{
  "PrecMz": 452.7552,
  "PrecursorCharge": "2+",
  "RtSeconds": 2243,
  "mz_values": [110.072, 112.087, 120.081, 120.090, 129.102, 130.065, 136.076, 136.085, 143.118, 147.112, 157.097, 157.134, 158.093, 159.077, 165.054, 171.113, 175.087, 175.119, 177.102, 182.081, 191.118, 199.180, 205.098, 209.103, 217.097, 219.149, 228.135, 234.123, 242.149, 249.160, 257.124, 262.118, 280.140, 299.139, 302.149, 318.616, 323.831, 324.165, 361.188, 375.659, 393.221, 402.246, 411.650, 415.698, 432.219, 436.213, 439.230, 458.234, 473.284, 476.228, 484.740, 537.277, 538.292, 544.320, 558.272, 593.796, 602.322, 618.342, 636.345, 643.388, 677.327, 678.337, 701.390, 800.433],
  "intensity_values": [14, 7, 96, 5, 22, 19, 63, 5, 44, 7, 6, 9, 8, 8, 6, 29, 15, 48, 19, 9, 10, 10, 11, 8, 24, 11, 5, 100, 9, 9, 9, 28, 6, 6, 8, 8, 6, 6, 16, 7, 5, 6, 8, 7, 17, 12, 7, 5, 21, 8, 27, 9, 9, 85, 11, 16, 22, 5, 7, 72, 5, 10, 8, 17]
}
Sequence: NFVAANLR
Confidence: confident, 99%
Elemental formula: C40H65N13O11
Calculated mass: 903.4926 Da
Explained intensity: 53%
Neutral mass: 903.496 Da
Explained peaks: [(112.09, "Imm-R-NH3"), (120.08, "Imm-F"), (143.12, "internal VA-CO"), (158.09, "y1-NH3"), (171.11, "internal VA"), (175.12, "y1"), (228.14, "internal NL"), (234.12, "a2"), (242.15, "internal VAA"), (257.12, "internal AAN"), (262.12, "b2"), (361.19, "b3"), (402.25, "y3"), (432.22, "b4"), (473.28, "y4"), (544.32, "y5"), (643.39, "y6")]

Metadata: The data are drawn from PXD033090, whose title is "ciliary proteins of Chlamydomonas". The sample was obtained from Chlamydomonas reinhardtii. The sample: strain: 21gr (CC-1690, mt+); genotype: wild type; material: cilia. Proteolysis was carried out with trypsin. Tandem mass spectra were obtained on Q Exactive HF by means of HCD fragmentation.